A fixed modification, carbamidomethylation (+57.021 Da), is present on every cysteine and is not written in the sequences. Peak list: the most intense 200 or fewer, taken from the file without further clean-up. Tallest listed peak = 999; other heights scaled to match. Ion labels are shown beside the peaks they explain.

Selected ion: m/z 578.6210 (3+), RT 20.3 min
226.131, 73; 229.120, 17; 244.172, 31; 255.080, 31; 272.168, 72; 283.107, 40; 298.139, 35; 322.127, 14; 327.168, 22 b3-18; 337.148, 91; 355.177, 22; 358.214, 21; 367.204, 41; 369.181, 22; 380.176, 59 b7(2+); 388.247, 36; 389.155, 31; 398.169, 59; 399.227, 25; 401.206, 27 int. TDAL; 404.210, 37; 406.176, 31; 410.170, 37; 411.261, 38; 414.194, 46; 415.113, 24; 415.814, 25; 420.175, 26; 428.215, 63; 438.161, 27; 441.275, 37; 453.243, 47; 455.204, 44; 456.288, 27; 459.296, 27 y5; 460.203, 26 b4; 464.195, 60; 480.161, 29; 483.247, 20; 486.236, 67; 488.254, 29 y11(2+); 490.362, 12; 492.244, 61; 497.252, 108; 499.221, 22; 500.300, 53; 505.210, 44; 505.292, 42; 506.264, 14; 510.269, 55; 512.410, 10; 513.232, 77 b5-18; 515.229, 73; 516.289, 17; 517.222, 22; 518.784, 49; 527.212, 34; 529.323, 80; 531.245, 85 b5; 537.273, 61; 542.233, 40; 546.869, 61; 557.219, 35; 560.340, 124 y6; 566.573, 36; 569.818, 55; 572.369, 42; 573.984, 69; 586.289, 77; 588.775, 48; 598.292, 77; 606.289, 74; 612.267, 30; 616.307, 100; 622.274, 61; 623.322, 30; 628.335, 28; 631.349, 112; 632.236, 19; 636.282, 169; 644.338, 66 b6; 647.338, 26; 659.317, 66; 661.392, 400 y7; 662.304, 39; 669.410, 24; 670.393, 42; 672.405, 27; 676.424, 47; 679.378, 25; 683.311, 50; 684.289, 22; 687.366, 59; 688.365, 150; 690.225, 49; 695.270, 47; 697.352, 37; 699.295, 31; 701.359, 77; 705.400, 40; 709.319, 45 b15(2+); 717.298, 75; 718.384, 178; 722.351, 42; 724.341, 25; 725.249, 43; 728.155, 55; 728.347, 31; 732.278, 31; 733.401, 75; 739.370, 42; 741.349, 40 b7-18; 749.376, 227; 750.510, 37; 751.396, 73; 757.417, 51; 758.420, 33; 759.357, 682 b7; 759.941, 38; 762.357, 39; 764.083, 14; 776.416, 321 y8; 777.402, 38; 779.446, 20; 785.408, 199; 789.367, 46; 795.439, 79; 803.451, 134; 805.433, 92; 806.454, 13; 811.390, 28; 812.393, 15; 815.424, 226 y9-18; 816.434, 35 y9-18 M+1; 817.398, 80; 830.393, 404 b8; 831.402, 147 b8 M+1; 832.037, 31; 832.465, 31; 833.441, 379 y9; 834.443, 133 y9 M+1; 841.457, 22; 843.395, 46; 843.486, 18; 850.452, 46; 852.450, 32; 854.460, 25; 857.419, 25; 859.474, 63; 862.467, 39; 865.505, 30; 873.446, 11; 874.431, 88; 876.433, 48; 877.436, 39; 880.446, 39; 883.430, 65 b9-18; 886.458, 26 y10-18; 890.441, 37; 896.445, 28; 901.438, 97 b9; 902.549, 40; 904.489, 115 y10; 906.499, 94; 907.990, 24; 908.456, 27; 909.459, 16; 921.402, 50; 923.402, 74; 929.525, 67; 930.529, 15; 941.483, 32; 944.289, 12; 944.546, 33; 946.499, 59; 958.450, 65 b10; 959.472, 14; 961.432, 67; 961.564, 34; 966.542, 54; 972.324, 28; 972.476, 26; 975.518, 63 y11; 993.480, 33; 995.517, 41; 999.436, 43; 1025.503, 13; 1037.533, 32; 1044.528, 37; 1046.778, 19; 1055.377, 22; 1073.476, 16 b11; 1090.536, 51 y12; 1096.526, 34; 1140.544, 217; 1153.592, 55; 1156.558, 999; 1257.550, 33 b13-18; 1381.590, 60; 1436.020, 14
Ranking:
* DKTDALDAAGN[Deamidated]TTAAIGK (0.99)
Modifications: deamidation on N11
Elemental formula: C71H120N20O30
Precursor mass error: -3.9 ppm
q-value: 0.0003
Precursor neutral mass: 1732.841 Da
Residues whose order the peaks leave open: D1-D4, I16-K18

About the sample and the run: The sample comes from Phytophthora nicotianae. Sample conditions: material: zoospore flagella membrane fraction; time: zoospore stage; medium: V8 liquid medium, then 2% water agar for 7 days, zoospores released in water; extract: membrane-enriched (Mem-PER), SDS-PAGE gel band in-gel tryptic digest. The protease used was trypsin. Spectra from timsTOF Pro.